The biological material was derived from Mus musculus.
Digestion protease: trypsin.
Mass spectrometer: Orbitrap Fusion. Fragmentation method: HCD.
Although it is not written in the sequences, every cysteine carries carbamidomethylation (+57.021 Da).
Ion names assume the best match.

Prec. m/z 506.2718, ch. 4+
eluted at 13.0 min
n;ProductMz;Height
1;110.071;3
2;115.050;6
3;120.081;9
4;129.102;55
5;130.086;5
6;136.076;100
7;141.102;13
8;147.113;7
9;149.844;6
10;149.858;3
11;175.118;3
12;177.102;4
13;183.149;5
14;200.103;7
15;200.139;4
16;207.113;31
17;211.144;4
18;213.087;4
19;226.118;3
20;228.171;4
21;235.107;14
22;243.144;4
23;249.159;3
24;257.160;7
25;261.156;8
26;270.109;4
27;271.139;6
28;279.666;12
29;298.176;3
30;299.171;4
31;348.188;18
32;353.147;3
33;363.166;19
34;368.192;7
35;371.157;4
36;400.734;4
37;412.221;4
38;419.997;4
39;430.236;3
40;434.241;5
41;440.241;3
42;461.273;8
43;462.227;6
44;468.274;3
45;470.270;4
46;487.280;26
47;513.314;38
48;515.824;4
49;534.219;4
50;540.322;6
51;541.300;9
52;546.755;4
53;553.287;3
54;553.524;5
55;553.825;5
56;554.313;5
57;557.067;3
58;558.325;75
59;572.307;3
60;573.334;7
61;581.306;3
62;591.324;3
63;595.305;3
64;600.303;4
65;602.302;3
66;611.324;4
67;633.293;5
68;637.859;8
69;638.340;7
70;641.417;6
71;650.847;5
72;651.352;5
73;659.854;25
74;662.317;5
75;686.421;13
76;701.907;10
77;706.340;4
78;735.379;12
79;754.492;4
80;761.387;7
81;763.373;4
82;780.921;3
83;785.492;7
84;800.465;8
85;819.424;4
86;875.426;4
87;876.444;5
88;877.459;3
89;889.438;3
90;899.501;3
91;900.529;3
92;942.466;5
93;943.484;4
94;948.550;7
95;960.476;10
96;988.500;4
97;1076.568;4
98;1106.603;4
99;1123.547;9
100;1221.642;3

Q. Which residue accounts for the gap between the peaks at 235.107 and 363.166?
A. The residue mass of glutamine (Q) is 128.059, which matches the gap of 128.059.

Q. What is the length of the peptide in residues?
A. 17 residues long.

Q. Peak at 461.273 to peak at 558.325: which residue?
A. Measured gap 97.052 versus residue mass 97.053: a match to proline (P).

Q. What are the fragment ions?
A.
| m/z | ion |
|---|---|
| 147.113 | y1+ |
| 261.156 | y2+ |
| 348.188 | y3+ |
| 461.273 | y4+ |
| 558.325 | y5+ |
| 279.666 | y5++ |
| 686.421 | y6+ |
| 785.492 | y7+ |
| 948.550 | y8+ |
| 1221.642 | y11+ |
| 611.324 | y11++ |
| 659.854 | y12++ |
| 440.241 | y12+++ |
| 780.921 | y13++ |
| 235.107 | b2+ |
| 363.166 | b3+ |
| 129.102 | y1-H2O+ |
| 130.086 | y1-NH3+ |
| 243.144 | y2-H2O+ |
| 541.300 | y5-NH3+ |
| 650.847 | y12-H2O++ |
| 207.113 | a2+ |
| 183.149 | int(PL-CO) |
| 200.103 | int(AQ) |
| 211.144 | int(PL) |
| 213.087 | int(PD) |
| 228.171 | int(VK) |
| 270.109 | int(PDG) |
| 298.176 | int(PLS) |
| 299.171 | int(AQV) |
| 371.157 | int(PDGT) |
| 412.221 | int(PLSN) |
| 470.270 | int(QVK(gg)) |
| 534.219 | int(PDGTY) |
| 136.076 | imm. Y |
| 651.352 | y12-H2O++ isotope |

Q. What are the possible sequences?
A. YAQVK(gg)PDGTYVKPLSNK (confidence 0.98)